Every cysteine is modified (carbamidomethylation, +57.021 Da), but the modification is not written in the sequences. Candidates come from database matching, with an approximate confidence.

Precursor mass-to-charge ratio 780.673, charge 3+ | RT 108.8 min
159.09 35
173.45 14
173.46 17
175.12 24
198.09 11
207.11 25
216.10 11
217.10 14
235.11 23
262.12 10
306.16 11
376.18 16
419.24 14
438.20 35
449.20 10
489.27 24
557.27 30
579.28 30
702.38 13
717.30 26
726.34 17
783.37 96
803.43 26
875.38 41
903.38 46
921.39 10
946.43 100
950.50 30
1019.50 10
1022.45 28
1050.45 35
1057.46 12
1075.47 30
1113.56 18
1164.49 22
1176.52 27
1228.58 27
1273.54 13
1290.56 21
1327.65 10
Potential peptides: {"LGRDDCWFNTEYGFCLMR": 0.99}
Modifications: only the fixed ones
Molecular formula: C102H146N28O30S3
Monoisotopic mass: 2338.9922 Da
Share of listed intensity explained: 68%
Source protein: Tetratricopeptide repeat protein (HMPREF0397_0477, D5RB92)
Position in protein: 419-436
Protein's organism: Fusobacterium nucleatum
Residues the ladder does not order: L1-D5
Peak identities:
159.09 35 Imm-W
173.45 14 unknown
173.46 17 unknown
175.12 24 y1+
198.09 11 int NT-H2O
207.11 25 unknown
216.10 11 int NT
217.10 14 unknown
235.11 23 unknown
262.12 10 int FN
306.16 11 y2+
376.18 16 unknown
419.24 14 y3+
438.20 35 unknown
449.20 10 unknown
489.27 24 unknown
557.27 30 b5+
579.28 30 y4+
702.38 13 unknown
717.30 26 b6+
726.34 17 y5+
783.37 96 y6+
803.43 26 unknown
875.38 41 a7+
903.38 46 b7+
921.39 10 unknown
946.43 100 y7+
950.50 30 unknown
1019.50 10 unknown
1022.45 28 a8+
1050.45 35 b8+
1057.46 12 y8-H2O+
1075.47 30 y8+
1113.56 18 unknown
1164.49 22 b9+
1176.52 27 y9+
1228.58 27 unknown
1273.54 13 y10-NH3+
1290.56 21 y10+
1327.65 10 unknown
Probably mixed in: FSVDYFTNVLNDK [z=2] - b2+ at 235.11, y3+ at 376.18, b4+ at 449.20, y4+ at 489.27, y6+ at 702.38, y7+ at 803.43, y8+ at 950.50, y9+ at 1113.56, y10+ at 1228.58, y11+ at 1327.65

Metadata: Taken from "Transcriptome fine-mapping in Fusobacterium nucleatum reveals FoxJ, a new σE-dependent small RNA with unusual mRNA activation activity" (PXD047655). Species sampled: Fusobacterium nucleatum subsp. nucleatum ATCC 23726. The study maps transcript 5' and 3' ends in Fusobacterium nucleatum and characterises FoxJ, a sigma E-dependent small RNA. Proteomics compared cells overexpressing FoxJ from a plasmid with empty-plasmid controls, by analysis of an excised SDS gel band and by label-free total proteome analysis. Recorded for this sample: strain: ATCC 23726; material: cells; genome: NZ_CP028109.1. Proteins were proteolysed with trypsin. These are HCD spectra acquired on Orbitrap Fusion.